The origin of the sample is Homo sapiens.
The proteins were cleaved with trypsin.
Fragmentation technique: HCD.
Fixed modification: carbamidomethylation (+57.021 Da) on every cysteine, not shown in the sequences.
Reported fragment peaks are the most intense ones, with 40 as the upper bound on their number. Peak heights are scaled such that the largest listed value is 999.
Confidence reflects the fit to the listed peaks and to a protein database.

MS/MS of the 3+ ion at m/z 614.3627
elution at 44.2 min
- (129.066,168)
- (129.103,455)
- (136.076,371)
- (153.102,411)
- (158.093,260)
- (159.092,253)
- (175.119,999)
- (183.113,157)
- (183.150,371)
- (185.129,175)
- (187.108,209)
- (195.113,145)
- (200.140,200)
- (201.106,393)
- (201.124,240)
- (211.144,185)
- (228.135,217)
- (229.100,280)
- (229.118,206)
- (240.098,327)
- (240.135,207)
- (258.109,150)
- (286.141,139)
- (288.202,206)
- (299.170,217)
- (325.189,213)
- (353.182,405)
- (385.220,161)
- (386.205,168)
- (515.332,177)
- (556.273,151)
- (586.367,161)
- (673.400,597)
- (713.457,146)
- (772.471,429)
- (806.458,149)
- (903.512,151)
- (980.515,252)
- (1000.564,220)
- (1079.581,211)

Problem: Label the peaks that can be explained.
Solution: y(1)-NH3 at 158.093 | y(1) at 175.119 | b(2) at 187.108 | y(2) at 288.202 | internal-ALN at 299.170 | y(3)-NH3 at 385.220 | internal-SALN at 386.205 | y(4) at 515.332 | y(5) at 586.367 | y(6) at 673.400 | b(7) at 713.457 | y(7) at 772.471 | y(8) at 903.512 | y(9) at 1000.564

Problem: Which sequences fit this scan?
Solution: VSLKTALQPMVSALNIR
Confidence: 99%